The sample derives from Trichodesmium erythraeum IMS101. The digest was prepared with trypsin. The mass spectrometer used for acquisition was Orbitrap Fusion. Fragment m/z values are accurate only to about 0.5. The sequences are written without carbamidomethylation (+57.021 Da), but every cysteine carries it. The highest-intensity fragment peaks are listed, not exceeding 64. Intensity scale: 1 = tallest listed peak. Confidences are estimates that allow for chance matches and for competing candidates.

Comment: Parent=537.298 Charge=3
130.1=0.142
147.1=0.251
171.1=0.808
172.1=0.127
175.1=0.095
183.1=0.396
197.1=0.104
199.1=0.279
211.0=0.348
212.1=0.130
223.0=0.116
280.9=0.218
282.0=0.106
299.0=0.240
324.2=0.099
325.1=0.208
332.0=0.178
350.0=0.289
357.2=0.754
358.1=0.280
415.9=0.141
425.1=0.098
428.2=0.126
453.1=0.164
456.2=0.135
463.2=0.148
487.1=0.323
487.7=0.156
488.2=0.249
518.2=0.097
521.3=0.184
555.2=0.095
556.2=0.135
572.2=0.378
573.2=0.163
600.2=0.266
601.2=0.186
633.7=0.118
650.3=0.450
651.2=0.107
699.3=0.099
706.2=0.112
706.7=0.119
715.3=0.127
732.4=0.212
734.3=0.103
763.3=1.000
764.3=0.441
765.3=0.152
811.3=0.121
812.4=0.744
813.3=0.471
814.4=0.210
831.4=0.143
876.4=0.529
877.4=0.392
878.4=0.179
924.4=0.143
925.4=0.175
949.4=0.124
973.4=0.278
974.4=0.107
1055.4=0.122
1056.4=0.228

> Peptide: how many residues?
It has 14 residues.

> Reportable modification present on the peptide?
No, there is none to report.

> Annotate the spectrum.
m/z 147.1: y1
m/z 171.1: a2
m/z 199.1: b2
m/z 357.2: y3
m/z 488.2: y4
m/z 706.2: y12^2
m/z 715.3: y6
m/z 732.4: b13^2
m/z 812.4: y7
m/z 813.3: y7 isotope
m/z 949.4: y8

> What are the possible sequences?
{"VVFSDLHPNIMPLK": "almost certain, 99%"}

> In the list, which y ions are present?
y1, y3, y4, y6, y7, y8 and y12.

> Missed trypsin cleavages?
Zero.

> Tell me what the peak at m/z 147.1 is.
For m/z 147.1, the assignment is y1: the last residue (K), charge 1+.